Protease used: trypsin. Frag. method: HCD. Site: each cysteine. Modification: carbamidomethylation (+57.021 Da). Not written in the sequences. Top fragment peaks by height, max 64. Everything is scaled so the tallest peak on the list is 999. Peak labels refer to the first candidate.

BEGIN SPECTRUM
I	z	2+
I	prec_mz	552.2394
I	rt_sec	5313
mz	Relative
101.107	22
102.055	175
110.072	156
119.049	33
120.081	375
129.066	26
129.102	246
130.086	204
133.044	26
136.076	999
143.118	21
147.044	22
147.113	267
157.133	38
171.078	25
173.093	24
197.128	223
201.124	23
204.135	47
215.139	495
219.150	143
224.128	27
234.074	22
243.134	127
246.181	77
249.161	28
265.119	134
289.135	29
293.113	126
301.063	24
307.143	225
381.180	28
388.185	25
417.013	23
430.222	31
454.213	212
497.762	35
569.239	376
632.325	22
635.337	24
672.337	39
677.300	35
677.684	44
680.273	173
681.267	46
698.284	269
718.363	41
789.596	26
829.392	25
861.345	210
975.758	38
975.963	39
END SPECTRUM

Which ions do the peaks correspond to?
  147.113 y1
  307.143 y2
  454.213 y3
  569.239 y4
  698.284 y5
  861.345 y6
  243.134 b2
  129.102 y1-H2O
  130.086 y1-NH3
  289.135 y2-H2O
  680.273 y5-H2O
  388.185 b3-H2O
  102.055 a1
  215.139 a2
  265.119 internal-YE-CO
  293.113 internal-YE
  101.107 Imm-K
  120.081 Imm-F
  133.044 Imm-C(cam)
  136.076 Imm-Y

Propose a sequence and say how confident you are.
{"ELYEN(deam)FCK": 0.99}